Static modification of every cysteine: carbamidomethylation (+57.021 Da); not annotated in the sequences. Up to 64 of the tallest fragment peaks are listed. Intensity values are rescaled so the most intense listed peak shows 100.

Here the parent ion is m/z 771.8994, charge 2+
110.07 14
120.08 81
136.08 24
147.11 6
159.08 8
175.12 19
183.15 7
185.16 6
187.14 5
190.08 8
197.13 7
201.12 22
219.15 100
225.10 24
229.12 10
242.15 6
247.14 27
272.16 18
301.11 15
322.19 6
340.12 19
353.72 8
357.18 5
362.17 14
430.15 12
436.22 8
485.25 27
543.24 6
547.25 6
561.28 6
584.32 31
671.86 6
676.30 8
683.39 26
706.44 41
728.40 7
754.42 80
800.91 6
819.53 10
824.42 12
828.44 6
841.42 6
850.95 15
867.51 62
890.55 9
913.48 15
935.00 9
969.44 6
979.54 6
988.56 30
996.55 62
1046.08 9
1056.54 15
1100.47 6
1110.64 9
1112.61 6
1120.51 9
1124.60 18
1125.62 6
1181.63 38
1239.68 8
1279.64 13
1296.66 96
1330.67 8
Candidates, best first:
- FVDGQEIAVVYFR [99%]
Mods: none | Precursor error: -2.3 ppm | From protein: Glutathione synthetase (GSS, P48637) | Location: 255-267 | Taxon: Homo sapiens | Residues whose order the peaks leave open: F1-V2, G4-Q5
Labelled peaks:
120.08  F immonium
136.08  Y immonium
175.12  y1
219.15  a2
247.14  b2
301.11  internal DGQ
322.19  y2
362.17  b3
430.15  internal DGQE
485.25  y3
547.25  b5
584.32  y4
676.30  b6
683.39  y5
754.42  y6
867.51  y7
996.55  y8
1181.63  y10
1279.64  y11-17
1296.66  y11

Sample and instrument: The analysed material came from Homo sapiens. Experimental condition: run type: fraction series; strain: Hep3B; material: cells; health: hepatocellular carcinoma; method: Q Exactive, data-dependent LC-MS/MS; fraction: fraction 11. Precursor fragmentation: HCD.